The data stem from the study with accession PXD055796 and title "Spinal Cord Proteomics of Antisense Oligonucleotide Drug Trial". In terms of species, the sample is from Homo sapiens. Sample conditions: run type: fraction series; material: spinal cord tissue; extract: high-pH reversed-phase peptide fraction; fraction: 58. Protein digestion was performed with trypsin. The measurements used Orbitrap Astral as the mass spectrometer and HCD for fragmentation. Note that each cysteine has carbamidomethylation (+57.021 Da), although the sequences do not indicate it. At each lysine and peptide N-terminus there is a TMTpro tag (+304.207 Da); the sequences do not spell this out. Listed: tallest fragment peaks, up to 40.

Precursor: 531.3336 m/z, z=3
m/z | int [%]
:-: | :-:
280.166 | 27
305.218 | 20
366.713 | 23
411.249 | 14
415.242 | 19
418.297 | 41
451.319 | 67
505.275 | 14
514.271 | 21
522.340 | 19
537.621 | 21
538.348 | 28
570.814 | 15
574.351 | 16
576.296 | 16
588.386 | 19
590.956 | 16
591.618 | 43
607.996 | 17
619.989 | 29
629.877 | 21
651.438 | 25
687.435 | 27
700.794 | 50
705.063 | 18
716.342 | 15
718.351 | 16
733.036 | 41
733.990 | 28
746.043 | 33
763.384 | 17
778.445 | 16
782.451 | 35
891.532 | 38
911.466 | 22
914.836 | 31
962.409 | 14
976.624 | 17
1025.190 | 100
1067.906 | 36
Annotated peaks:
451.32  y1
588.39  y2
418.30  b1
778.45  b4
891.53  b5
Proposed peptides:
1. LLSCLLHK	near certain, 98%
Elemental formula: C60[13C]14H128N14[15N]4O17S; Calculated mass: 1590.9777 Da; Precursor error: +0.8 ppm; Matched intensity: 17%; Taxon: Homo sapiens; Precursor neutral mass: 1590.979 Da